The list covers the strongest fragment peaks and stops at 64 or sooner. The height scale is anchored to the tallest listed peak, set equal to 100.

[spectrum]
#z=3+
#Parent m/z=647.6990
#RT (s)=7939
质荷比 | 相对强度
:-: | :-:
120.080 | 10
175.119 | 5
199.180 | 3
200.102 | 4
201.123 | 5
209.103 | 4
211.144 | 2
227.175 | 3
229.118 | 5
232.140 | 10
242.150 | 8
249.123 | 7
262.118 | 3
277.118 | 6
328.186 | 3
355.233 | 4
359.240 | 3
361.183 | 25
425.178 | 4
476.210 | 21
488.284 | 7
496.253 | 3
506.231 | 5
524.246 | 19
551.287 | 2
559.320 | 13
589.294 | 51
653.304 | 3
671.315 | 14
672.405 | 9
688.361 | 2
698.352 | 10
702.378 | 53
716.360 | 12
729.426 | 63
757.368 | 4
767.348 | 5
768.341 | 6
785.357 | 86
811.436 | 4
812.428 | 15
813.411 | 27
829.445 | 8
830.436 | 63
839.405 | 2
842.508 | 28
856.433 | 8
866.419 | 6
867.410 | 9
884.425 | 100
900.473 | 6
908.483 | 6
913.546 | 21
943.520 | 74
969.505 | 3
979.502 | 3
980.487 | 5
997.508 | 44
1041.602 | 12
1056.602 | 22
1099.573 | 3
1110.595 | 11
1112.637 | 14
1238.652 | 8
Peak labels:
- 175.12: y1 +R
- 359.24: y3 +AI
- 488.28: y4 +E
- 559.32: y5 +A
- 672.41: y6 +L
- 729.43: y7 +G
- 842.51: y8 +I
- 913.55: y9 +A
- 1041.60: y10 +Q
- 1112.64: y11 +A
- 277.12: b2 +FE
- 716.36: b7
- 829.45: b8 +I
- 900.47: b9 +A
- 1099.57: b11 +QA
- 698.35: b7-18
- 811.44: b8-18
- 249.12: a2
- 688.36: a7
- 242.15: AIG internal
- 355.23: AIGL internal
- 120.08: F immonium
Call: FEAGTPLIAQAIGLAEAIR (prob. 99%)
Formula: C88H145N23O26 | Theoretical neutral mass: 1940.0731 Da | Precursor mass error: +1.1 ppm | Bonds covered: 12 of 18 | Protein match: Probable cysteine desulfurase (csd, P63518) | Protein positions: 276-294 | Organism: Staphylococcus aureus | Measured neutral mass: 1940.075 Da | Stretches of unproven order: F1-E2, A3-L7, A17-I18
Likely interfering peptide: AHTDVFNVLLQILDEGR (3+), giving b2 209.10, y2 232.14, y3 361.18, b4 425.18, y4 476.21, b5 524.25, y5 589.29, b6 671.32, y6 702.38, b7 785.36, y7 830.44, b8 884.43, y8 943.52, b9 997.51, y9 1056.60, b10 1110.60, b11 1238.65

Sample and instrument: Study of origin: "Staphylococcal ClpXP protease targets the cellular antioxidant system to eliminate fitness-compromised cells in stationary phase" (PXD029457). The sample analysed here came from Staphylococcus aureus. The protease used was trypsin. These spectra were measured on Orbitrap Fusion Lumos.